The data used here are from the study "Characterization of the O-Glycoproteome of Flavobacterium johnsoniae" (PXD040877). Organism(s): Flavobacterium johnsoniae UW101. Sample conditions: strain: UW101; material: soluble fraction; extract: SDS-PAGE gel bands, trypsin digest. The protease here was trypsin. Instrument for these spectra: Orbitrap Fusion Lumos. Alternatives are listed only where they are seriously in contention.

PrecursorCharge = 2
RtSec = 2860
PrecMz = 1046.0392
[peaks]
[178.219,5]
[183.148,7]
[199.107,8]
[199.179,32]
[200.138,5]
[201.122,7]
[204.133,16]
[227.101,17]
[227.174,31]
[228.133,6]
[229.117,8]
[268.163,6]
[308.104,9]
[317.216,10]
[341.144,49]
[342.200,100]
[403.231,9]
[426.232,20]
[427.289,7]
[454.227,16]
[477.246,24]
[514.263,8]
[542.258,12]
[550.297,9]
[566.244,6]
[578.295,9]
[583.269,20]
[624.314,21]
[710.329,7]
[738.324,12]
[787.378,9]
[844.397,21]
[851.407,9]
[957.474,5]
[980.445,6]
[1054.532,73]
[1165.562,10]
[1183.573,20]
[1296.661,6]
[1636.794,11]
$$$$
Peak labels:
ion	m/z
y2 +GK	204.13
y3 +I	317.22
y4 +C(cam)	477.25
y5 +F	624.31
y6 +Y	787.38
y7 +G	844.40
y8 +L	957.47
y9 +P	1054.53
y10 +E	1183.57
y11 +I	1296.66
y14 +PEN	1636.79
b2 +IL	227.17
b3 +D	342.20
y10-H2O	1165.56
a2	199.18
internal-PE-CO	199.11
internal-NI-CO	200.14
internal-LD-CO	201.12
internal-PE	227.10
internal-NI	228.13
internal-LD	229.12
internal-PLG	268.16
internal-FC(cam)	308.10
internal-PEN	341.14
internal-LPEN	454.23
internal-PLGYF	578.30
internal-PENIE	583.27
internal-PLGYFC(cam)	738.32
Rank 1: ILDLPENIEPLGYFC(cam)IGK 99%
Modified residues: carbamidomethylation on C15 | Calculated mass: 2090.0758 Da | Backbone bonds with an ion: 13 of 17 | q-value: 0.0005 | Taxon: Flavobacterium johnsoniae | Residues whose order the peaks leave open: P5-N7, G17-K18